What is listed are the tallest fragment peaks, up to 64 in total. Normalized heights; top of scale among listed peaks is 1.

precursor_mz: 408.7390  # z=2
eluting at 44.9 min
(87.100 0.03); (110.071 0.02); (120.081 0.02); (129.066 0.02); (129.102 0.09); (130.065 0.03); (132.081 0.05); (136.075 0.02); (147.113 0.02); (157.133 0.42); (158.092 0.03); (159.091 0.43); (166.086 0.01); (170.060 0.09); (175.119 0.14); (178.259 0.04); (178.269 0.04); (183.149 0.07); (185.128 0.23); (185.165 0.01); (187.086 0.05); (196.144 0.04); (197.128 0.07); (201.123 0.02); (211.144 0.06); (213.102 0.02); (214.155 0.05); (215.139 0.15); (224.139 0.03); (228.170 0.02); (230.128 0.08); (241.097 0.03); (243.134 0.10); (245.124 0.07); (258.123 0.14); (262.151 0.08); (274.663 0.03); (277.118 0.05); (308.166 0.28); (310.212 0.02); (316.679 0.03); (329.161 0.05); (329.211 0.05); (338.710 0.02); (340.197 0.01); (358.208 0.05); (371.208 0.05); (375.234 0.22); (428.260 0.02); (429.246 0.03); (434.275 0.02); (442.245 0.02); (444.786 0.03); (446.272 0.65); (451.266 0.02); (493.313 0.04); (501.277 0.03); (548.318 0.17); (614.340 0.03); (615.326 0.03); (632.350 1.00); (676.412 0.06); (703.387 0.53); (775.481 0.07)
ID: IAWALSR (very strong)
Mods: none; Share of listed intensity explained: 72%; Backbone bonds with an ion: 6 of 6; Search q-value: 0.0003; Residues the ladder does not order: none
Identified fragments:
157.13 a2
158.09 y1-NH3
159.09 immonium W
175.12 y1
185.13 b2
201.12 int. LS
230.13 int. AW-CO
245.12 y2-NH3
258.12 int. AW
262.15 y2
308.17 y5-NH3(2+)
316.68 y5(2+)
329.16 int. AWA
358.21 y3-NH3
371.21 b3
375.23 y3
428.26 y4-H2O
429.25 y4-NH3
442.25 b4
446.27 y4
614.34 y5-H2O
615.33 y5-NH3
632.35 y5
703.39 y6
Probable second peptide in the scan: QLPLVKPYLR, 3+, precursor 409.59. Ions: y3 451.27, y4 548.32, y5 676.41, y6 775.48

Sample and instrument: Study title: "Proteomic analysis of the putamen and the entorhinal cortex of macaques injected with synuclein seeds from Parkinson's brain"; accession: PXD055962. Sample details: organism: Papio (baboon). The sample was digested using trypsin. Measured on Orbitrap Fusion Lumos (HCD).